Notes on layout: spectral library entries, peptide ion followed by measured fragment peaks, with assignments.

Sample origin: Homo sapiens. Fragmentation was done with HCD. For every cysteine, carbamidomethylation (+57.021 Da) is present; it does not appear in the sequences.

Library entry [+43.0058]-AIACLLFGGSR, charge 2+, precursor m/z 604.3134
84.045/1.3
84.081/1.1
86.097/100.0 imm L/I
87.056/3.6 a1
89.071/1.4
101.071/3.5
104.053/1.0
115.050/4.4 b1
120.080/13.6 imm F
129.102/3.6
133.042/2.8 imm C(cam)
136.075/7.2
147.112/3.3
157.133/7.1 IA-CO internal
159.112/2.9
171.112/1.6
175.118/9.6 y1
185.128/6.8 IA internal
197.128/3.6
199.179/3.2 LL-CO internal
200.138/11.0 a2
201.123/1.1
204.133/3.2
210.184/1.1
215.046/1.3
215.138/1.5
225.122/1.7
227.174/1.2 LL internal
228.133/65.5 b2
232.074/10.9 AC internal
242.148/1.4
243.131/1.2
246.126/4.8 CL-CO internal
254.148/8.2
262.149/4.9 y2
274.121/4.9 CL internal
288.201/1.7
299.170/32.6 b3
302.144/1.0 y3-NH3
316.197/6.0
319.170/11.2 y3
325.185/3.6
345.157/8.8 IAC internal
353.179/4.2
359.167/3.4 y4-NH3
368.191/29.7
371.190/1.1
376.143/1.6
376.192/41.9 y4
387.204/2.9 CLL internal
404.249/1.7
455.236/1.2 y8(2+)
458.237/1.8 IACL internal
459.200/11.7 b4
481.275/16.2
505.253/1.2 y5-H2O
523.260/55.9 y5
533.290/3.0
572.284/5.7 b5
619.324/1.3
636.246/1.5
636.343/33.8 y6
680.357/1.8
749.427/20.1 y7
776.367/1.2
808.413/7.2
909.457/21.7 y8
921.497/1.3
980.491/15.5 y9
P(correct): 0.99